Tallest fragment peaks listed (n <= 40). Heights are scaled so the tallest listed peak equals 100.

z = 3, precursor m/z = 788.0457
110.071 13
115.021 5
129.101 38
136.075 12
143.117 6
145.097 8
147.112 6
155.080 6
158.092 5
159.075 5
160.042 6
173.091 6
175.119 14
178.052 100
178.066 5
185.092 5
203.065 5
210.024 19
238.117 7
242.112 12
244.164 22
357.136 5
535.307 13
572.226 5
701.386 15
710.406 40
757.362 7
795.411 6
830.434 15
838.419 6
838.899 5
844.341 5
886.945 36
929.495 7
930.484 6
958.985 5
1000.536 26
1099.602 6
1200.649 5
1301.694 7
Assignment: ATSDAGSPSATDTTVAVETRAEPK
Match confidence: 99%
Elemental formula: C96H160N28O41 | Calculated monoisotopic mass: 2361.1296 Da | Precursor mass error: -6.1 ppm | Protein match: Transcription termination factor Rho (rho, Q8CJR6) | Residues: 173-196 | Neutral mass: 2361.115 Da | Order taken from the database: A1-T2, S3-A5, G6-S7, S9-D12, T19-E22
Assignments:
- y1-H2O, 129.101
- a2, 145.097
- y1, 147.112
- b2-H2O, 155.080
- b2, 173.091
- b3-H2O, 242.112
- y2, 244.164
- b4-H2O, 357.136
- b7-H2O, 572.226
- y6, 701.386
- y7, 830.434
- y16 2+, 838.419
- y17 2+, 886.945
- y8, 929.495
- y19 2+, 958.985
- y9, 1000.536
- y10, 1099.602
- y11, 1200.649
- y12, 1301.694

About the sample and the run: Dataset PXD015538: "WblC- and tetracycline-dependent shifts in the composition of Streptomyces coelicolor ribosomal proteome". Material from Streptomyces coelicolor A3(2) was analysed. YEME cultures treated with 0.25 µg/ml tetracycline for 2 h; 70S ribosomes purified by sucrose gradient, urea denatured, reduced, alkylated, trypsin digested, C18 cleaned; nanoLC C18 100 min gradient, Q Exactive HCD, label-free quantification in MaxQuant. Sample conditions: strain: A3(2); material: 70S ribosome fraction; genotype: wild type; treatment: untreated. The sample was digested using trypsin. Mass spectrometer Q Exactive, fragmentation HCD.